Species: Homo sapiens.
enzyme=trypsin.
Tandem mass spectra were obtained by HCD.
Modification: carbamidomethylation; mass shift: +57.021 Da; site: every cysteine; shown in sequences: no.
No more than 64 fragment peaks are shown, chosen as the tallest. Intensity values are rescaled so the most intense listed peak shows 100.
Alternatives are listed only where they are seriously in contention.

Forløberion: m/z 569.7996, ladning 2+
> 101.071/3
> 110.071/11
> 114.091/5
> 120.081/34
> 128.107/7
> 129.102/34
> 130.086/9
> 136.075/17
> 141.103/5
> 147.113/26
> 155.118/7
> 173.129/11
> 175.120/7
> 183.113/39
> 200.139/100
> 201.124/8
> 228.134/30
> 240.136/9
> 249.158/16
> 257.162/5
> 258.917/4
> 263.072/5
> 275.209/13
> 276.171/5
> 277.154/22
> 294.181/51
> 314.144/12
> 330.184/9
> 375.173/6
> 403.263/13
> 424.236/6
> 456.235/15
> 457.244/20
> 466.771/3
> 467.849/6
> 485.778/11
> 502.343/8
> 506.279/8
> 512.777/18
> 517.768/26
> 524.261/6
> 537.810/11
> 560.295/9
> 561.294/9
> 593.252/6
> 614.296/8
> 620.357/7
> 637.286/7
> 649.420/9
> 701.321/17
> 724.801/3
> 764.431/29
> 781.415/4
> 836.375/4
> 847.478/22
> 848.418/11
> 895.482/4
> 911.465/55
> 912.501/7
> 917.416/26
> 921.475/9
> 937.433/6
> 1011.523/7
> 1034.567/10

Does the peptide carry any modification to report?
The answer is yes: oxidation on M3.

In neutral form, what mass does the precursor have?
Neutral mass: 1137.585 Da; formula: (m/z − 1.00728) × 2.

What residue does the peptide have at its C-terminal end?
Lysine, written K.

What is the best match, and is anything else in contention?
1. NIM(ox)DFVQKK (99%)

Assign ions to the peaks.
101.07: immonium Q, 120.08: immonium F, 129.10: y1-H2O, 130.09: y1-NH3, 147.11: y1, 200.14: a2, 228.13: b2, 275.21: y2, 375.17: b3, 403.26: y3, 424.24: y7-CH4SO++, 456.24: y7++, 502.34: y4, 512.78: y8++, 561.29: precursor-NH3++, 764.43: y6, 911.47: y7

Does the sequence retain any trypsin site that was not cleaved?
1, located after K8.

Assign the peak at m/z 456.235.
What appears at m/z 456.235 is y7++, namely the last 7 residues (MDFVQKK), charge 2+.

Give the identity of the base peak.
The peak at m/z 200.139 comes from a2, that is, the first 2 residues (NI), charge 1+, minus CO.